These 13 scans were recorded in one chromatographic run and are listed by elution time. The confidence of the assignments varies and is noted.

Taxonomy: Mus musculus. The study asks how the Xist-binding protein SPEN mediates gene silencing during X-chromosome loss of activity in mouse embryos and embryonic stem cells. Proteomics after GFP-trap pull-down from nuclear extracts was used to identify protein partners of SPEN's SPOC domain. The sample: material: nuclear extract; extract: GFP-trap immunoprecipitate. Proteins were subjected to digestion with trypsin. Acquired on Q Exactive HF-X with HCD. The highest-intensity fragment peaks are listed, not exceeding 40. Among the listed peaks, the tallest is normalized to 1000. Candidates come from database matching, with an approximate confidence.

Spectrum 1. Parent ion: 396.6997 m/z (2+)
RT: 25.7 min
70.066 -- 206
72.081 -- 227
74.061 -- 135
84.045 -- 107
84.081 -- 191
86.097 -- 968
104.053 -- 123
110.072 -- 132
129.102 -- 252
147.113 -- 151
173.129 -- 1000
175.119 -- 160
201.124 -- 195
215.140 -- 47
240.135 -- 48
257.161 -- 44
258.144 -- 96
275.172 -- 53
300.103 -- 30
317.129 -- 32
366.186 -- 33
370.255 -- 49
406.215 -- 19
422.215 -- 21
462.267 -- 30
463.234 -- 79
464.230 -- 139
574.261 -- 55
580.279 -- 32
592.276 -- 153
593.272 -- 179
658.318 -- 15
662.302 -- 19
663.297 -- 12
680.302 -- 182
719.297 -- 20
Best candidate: SLEGMQK
Estimated confidence: firm, 99%
Theoretical neutral mass: 791.3847 Da | Bonds covered: 5 of 6 | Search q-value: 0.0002 | Measured neutral mass: 791.385 Da
Ion assignments:
imm. E-H2O 84.045
imm. K-NH3 84.081
imm. L/I 86.097
imm. M 104.053
y1-H2O 129.102
y1 147.113
a2 173.129
b2 201.124
y2-H2O 257.161
y2-NH3 258.144
y2 275.172
int. GMQ 317.129
y3 406.215
y4 463.234
y5-H2O 574.261
y5 592.276

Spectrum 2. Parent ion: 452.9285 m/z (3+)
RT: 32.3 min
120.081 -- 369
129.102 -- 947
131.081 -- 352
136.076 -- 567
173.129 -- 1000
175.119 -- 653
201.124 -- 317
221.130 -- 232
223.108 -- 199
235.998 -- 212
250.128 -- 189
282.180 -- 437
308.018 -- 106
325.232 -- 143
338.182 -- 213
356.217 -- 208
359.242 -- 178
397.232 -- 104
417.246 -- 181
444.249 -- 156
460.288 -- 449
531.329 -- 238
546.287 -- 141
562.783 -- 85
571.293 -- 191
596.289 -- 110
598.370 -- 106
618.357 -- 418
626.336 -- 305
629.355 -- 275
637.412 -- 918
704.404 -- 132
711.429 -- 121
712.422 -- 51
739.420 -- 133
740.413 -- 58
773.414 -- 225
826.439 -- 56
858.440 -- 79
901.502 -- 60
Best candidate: VGQRGAGLSATIAR
Estimated confidence: firm, 99%
Theoretical neutral mass: 1355.7633 Da | Bonds covered: 8 of 13 | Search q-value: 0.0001 | Measured neutral mass: 1355.764 Da
Ion assignments:
a2 129.102
y1 175.119
b4++ 221.130
y3 359.242
y4 460.288
y5 531.329
y6 618.357
b7 626.336
y13++ 629.355
a8 711.429
b8 739.420

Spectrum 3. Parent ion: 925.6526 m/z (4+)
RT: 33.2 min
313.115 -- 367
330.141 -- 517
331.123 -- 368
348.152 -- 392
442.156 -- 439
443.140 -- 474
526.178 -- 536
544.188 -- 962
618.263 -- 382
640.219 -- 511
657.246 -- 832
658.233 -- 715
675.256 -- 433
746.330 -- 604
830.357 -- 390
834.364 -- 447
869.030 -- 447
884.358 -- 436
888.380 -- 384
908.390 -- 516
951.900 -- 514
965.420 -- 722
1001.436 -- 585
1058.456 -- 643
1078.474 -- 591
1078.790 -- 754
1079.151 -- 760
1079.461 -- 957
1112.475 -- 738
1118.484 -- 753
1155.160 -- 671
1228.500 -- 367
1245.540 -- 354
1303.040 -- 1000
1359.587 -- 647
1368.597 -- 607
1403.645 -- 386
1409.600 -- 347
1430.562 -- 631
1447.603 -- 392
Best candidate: QSEDTNPESKESDTKNEVNGTSEDIKSEGDTQSN
Estimated confidence: tentative, 60%
Measured neutral mass: 3698.581 Da
Ion assignments:
y3-H2O 330.141
y3-NH3 331.123
y3 348.152
b4-H2O 442.156
b4-NH3 443.140
b5-NH3 544.188
b6-H2O 657.246
b6-NH3 658.233
b6 675.256
b15-NH3++ 830.357
b17-NH3++ 951.900
y9 965.420
b18-NH3++ 1001.436
b19-NH3++ 1058.456
y21-NH3++ 1118.484
b11-NH3 1228.500
b11 1245.540
b24-NH3++ 1303.040
b25-NH3++ 1359.587
y13 1409.600
b13-NH3 1430.562
b13 1447.603

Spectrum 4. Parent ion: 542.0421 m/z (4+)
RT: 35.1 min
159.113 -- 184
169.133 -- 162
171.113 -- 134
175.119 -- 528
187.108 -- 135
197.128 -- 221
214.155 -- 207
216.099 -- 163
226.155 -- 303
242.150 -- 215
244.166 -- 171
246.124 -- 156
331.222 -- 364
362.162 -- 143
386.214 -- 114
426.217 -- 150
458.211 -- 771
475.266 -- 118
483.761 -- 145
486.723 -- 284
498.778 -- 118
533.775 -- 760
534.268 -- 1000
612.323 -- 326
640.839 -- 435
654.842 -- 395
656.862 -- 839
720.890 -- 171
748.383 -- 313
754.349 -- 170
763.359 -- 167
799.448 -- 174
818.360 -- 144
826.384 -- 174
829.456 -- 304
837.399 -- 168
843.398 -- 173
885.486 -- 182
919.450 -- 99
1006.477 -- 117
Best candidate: KPTPVFSQISNHSEVPNRK
Estimated confidence: good, 90%
Theoretical neutral mass: 2164.1389 Da | Bonds covered: 5 of 18 | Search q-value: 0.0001 | Measured neutral mass: 2164.139 Da
Ion assignments:
b2 226.155
y8++ 483.761
y11++ 640.839
y13++ 748.383
y7 829.456
b8 885.486

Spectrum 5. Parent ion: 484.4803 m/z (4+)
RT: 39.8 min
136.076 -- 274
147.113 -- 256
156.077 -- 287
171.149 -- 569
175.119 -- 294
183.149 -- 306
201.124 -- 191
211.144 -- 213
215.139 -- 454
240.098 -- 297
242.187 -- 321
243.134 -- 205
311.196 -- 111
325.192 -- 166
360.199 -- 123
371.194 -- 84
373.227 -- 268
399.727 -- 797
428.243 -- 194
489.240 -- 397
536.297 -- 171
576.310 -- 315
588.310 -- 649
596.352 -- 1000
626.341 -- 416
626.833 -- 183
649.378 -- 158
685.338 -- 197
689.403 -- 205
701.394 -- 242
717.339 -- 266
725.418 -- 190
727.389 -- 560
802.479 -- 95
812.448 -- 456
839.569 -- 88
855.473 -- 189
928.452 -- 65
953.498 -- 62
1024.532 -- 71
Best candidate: LEQMPSKEDAVEHFM[Oxidation]K
Estimated confidence: good, 85%
Theoretical neutral mass: 1933.8914 Da | Bonds covered: 4 of 15 | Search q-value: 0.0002 | Measured neutral mass: 1933.892 Da
Ion assignments:
y1 147.113
a2 215.139
b2 243.134
b3 371.194
y12-CH4SO++ 685.338
y12++ 717.339
y8-CH4SO 928.452

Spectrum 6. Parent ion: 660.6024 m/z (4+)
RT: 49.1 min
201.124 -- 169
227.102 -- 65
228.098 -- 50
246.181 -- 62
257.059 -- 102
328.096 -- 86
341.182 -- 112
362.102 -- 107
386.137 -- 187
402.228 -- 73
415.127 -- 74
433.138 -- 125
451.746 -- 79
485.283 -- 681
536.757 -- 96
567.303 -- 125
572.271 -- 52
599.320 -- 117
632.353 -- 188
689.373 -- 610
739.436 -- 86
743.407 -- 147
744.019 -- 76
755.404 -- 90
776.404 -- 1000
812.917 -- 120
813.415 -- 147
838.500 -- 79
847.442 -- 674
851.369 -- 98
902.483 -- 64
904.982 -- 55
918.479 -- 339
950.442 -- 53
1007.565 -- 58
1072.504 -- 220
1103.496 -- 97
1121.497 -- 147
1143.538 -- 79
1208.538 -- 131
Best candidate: KDNRFAVALDSDQNNIHVKDIVK
Estimated confidence: good, 90%
Theoretical neutral mass: 2638.3827 Da | Bonds covered: 5 of 22 | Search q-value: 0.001 | Measured neutral mass: 2638.380 Da
Ion assignments:
b2-NH3 227.102
y2 246.181
b8++ 451.746
y13++ 755.404
y14++ 812.917
y14++ iso1 813.415
b8 902.483
y16++ 904.982

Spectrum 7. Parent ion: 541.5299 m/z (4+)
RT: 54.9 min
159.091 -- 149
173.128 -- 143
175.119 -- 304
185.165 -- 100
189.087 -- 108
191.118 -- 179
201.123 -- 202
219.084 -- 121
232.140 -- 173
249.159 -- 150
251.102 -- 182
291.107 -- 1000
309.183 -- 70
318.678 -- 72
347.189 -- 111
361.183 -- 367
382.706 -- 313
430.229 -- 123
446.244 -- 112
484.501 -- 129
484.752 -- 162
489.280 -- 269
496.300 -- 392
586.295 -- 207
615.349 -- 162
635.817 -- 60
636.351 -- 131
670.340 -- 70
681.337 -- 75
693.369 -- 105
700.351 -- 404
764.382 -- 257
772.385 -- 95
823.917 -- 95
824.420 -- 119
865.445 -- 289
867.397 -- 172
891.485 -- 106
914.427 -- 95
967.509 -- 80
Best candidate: LDDRIIRTDWDAGFKEGR
Estimated confidence: good, 90%
Theoretical neutral mass: 2162.0869 Da | Bonds covered: 8 of 17 | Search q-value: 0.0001 | Measured neutral mass: 2162.090 Da
Ion assignments:
imm. W 159.091
y1 175.119
a2 201.123
y2 232.140
y5++ 318.678
y6++ 347.189
y3 361.183
y7++ 382.706
y16++++ 484.501
y16++++ iso1 484.752
y4 489.280
y5 636.351
y6 693.369
b11++ 700.351
b13++ 764.382
y14-NH3++ 823.917
y14-NH3++ iso1 824.420

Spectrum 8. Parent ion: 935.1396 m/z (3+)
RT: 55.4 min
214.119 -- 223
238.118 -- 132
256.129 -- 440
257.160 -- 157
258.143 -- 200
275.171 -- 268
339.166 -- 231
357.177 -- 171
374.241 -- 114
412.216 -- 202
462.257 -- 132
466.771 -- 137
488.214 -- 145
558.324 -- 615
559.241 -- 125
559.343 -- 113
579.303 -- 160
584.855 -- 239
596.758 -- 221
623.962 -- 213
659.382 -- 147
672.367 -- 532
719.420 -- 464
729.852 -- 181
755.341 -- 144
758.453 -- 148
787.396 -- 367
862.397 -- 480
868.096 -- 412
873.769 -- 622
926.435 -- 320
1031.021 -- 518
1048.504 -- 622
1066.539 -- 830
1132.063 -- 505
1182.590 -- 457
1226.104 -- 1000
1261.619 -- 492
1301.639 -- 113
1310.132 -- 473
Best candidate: LAPASTMASQRPVSSTGINFDNPSVQK
Estimated confidence: good, 90%
Theoretical neutral mass: 2802.3970 Da | Bonds covered: 12 of 26 | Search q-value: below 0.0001 | Measured neutral mass: 2802.397 Da
Ion assignments:
int. PAS-H2O 238.118
int. PAS 256.129
y2-H2O 257.160
y2-NH3 258.143
y2 275.171
int. PAST 357.177
y3 374.241
int. PSVQ 412.216
int. PASTM 488.214
y5 558.324
y6 672.367
y7 787.396
y25+++ 873.769
y19++ 1031.021
y9 1048.504
b21++ 1066.539
y21++ 1132.063
y22++ 1182.590
y23++ 1226.104
y24++ 1261.619
y12-H2O 1301.639
y25++ 1310.132

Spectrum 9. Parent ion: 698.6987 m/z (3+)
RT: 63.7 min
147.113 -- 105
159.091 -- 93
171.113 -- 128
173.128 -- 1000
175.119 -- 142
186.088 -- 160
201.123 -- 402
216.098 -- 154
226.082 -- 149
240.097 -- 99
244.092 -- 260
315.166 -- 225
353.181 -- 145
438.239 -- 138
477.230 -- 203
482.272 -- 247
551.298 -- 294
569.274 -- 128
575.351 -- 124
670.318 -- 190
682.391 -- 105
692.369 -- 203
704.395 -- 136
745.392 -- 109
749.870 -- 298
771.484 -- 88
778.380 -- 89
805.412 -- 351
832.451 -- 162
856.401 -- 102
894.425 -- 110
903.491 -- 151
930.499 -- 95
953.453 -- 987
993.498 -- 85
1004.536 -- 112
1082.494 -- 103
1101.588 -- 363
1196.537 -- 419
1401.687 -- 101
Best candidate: GQAGPPESLGVPTAQETSVLR
Estimated confidence: good, 90%
Theoretical neutral mass: 2093.0753 Da | Bonds covered: 9 of 20 | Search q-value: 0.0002 | Measured neutral mass: 2093.074 Da
Ion assignments:
y1 175.119
b2 186.088
b3-NH3 240.097
y10++ 551.298
y5 575.351
y6 704.395
y7 832.451
b10 894.425
y8 903.491
b11 993.498
y9 1004.536
y10 1101.588
Likely interfering peptide: TVNEPWTMGFSK, charge 2, m/z 698.83; its peaks: y1 147.113, b2 201.123, b3 315.166, y5 569.274, y6 670.318, y7 856.401, y8 953.453, y9 1082.494, y10 1196.537

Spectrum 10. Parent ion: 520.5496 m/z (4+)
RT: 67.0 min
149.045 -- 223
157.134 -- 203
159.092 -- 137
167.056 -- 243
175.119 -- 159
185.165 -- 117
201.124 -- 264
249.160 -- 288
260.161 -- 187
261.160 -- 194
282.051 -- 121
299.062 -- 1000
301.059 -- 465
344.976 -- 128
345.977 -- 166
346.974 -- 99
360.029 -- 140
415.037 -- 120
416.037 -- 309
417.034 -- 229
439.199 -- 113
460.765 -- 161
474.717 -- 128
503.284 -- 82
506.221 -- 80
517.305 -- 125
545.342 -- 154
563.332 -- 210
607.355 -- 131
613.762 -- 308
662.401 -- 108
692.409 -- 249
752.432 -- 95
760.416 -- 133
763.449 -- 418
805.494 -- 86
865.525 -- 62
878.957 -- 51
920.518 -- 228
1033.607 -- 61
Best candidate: LLSHGVPLPNWLINSYKK
Estimated confidence: tentative, 60%
Measured neutral mass: 2078.169 Da
Ion assignments:
imm. W 159.092
y8-H2O++ 517.305
b6 607.355
y6 752.432
y7 865.525
Likely interfering peptide: NTHATTHNAYDLEVIDIFKIER, charge 5, m/z 520.87; its peaks: y1 175.119, y4 545.342, y5 692.409, y6 805.494, y7 920.518, y8 1033.607

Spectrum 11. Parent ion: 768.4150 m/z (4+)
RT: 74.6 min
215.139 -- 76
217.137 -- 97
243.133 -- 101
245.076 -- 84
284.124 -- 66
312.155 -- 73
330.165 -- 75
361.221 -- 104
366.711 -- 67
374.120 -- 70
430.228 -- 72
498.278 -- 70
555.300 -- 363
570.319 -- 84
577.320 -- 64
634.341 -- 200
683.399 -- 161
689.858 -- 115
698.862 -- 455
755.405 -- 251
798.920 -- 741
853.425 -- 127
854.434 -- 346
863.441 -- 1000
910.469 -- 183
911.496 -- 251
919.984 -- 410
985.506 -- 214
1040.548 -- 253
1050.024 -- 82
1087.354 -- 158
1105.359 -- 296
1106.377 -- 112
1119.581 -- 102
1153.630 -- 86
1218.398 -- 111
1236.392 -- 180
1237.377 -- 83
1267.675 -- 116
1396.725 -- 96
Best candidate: RKPAPAQLNYLLTDEQIMEDLRTLNK
Estimated confidence: tentative, 60%
Measured neutral mass: 3069.631 Da
Ion assignments:
b7-NH3++ 366.711
b10++ 570.319
b12++ 683.399
y14++ 853.425
b16++ 919.984
y9 1119.581
b24-H2O++ 1396.725
Likely interfering peptide: ATEDGEEDEEMIESIENLEDLKGHSVR, charge 4, m/z 769.35; its peaks: y3 361.221, y4 498.278, y5 555.300, y9 1040.548, y10 1153.630, y11 1267.675

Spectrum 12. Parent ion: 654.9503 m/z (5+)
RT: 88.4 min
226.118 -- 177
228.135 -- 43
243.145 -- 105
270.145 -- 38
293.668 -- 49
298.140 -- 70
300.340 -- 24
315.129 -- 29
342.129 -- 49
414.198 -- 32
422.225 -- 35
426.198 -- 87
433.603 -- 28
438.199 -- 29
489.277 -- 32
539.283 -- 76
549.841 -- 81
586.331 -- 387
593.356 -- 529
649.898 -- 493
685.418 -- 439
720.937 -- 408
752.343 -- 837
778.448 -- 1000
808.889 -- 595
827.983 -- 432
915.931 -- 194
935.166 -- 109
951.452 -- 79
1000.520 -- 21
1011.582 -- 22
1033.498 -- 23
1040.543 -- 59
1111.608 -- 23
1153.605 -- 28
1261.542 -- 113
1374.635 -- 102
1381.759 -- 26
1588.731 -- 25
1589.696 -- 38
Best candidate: NKPEDYQGGRTGEAIVDAALSALRQLVKDR
Estimated confidence: good, 90%
Theoretical neutral mass: 3269.7117 Da | Bonds covered: 10 of 29 | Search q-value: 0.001 | Measured neutral mass: 3269.715 Da
Ion assignments:
b2-NH3 226.118
b2 243.145
int. PED 342.129
y11+++ 433.603
b7++ 438.199
y9++ 549.841
y10++ 593.356
y11++ 649.898
y12++ 685.418
y13++ 720.937
b14++ 752.343
y14++ 778.448
b15++ 808.889
y15++ 827.983
b17++ 915.931
b18++ 951.452

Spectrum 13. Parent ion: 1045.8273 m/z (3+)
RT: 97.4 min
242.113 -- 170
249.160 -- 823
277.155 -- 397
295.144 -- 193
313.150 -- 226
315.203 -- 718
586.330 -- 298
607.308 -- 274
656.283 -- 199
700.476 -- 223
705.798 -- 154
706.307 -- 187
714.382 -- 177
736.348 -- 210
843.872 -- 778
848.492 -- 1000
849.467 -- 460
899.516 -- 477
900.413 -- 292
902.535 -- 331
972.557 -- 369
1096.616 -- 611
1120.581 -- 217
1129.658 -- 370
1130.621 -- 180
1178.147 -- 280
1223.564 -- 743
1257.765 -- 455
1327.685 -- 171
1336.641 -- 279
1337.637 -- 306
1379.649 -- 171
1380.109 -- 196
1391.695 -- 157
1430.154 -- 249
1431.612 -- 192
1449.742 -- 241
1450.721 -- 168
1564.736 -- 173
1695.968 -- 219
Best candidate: YLTSEAEDHHQLFDLIENMLEYEPAK
Estimated confidence: good, 90%
Theoretical neutral mass: 3134.4543 Da | Bonds covered: 10 of 25 | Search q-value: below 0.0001 | Measured neutral mass: 3134.460 Da
Ion assignments:
a2 249.160
b2 277.155
y3 315.203
y5 607.308
b11++ 656.283
y6 736.348
b14++ 843.872
b15++ 900.413
y10 1223.564
y11 1336.641
y11 iso1 1337.637
y23++ 1379.649
y24++ 1430.154
y12 1449.742
y13 1564.736